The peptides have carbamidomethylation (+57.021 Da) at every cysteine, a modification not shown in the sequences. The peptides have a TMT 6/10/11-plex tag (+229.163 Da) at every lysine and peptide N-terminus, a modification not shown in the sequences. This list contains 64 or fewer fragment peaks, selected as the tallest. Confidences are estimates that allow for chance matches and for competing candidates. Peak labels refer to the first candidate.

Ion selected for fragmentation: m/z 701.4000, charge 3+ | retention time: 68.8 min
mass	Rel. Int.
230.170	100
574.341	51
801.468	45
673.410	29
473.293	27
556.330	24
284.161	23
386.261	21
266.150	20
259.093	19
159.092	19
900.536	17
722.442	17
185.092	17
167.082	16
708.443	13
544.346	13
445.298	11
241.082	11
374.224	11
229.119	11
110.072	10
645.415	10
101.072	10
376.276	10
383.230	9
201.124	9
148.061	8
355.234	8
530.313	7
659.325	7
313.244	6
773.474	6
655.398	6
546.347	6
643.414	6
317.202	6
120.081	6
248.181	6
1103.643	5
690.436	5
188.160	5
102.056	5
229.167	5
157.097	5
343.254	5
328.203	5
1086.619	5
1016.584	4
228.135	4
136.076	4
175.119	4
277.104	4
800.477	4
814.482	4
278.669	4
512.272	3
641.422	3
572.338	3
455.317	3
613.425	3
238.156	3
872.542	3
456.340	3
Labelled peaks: 148.061 [y1 +E]; 277.104 [y2 +E]; 659.325 [y6]; 1016.584 [y7 +K]; 317.202 [b1 +S]; 374.224 [b2 +G]; 473.293 [b3 +V]; 574.341 [b4 +T]; 673.410 [b5 +V]; 801.468 [b6 +Q]; 900.536 [b7 +V]; 1086.619 [b8 +W]; 722.442 [b9²⁺ +K]; 814.482 [b11²⁺ +PS]; 259.093 [y2-H2O]; 556.330 [b4-H2O]; 655.398 [b5-H2O]; 445.298 [a3]; 546.347 [a4]; 645.415 [a5]; 773.474 [a6]; 872.542 [a7]; 157.097 [internal GV]; 167.082 [internal PS-H2O]; 185.092 [internal PS]; 201.124 [internal VT]; 228.135 [internal VQ]; 229.119 [internal VE]; 266.150 [internal PSV-H2O]; 284.161 [internal PSV]; 383.230 [internal PSVV]; 455.317 [internal KP]; 512.272 [internal PSVVE]; 544.346 [internal WK]; 641.422 [internal KPSV]; 643.414 [internal VWK]; 101.072 [immonium Q]; 102.056 [immonium E]; 159.092 [immonium W]; 230.170 [whole tag]
Ranked matches:
  SGVTVQVWKPSVVEE (0.90)
Share of listed intensity explained: 79%
Bonds covered: 12 of 14
Observed mass: 2101.178 Da

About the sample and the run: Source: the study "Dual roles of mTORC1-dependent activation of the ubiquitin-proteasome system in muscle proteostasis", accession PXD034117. Origin (species): Mus musculus. Sample details: material: skeletal muscle. Digest: trypsin. Instrument | Q Exactive HF.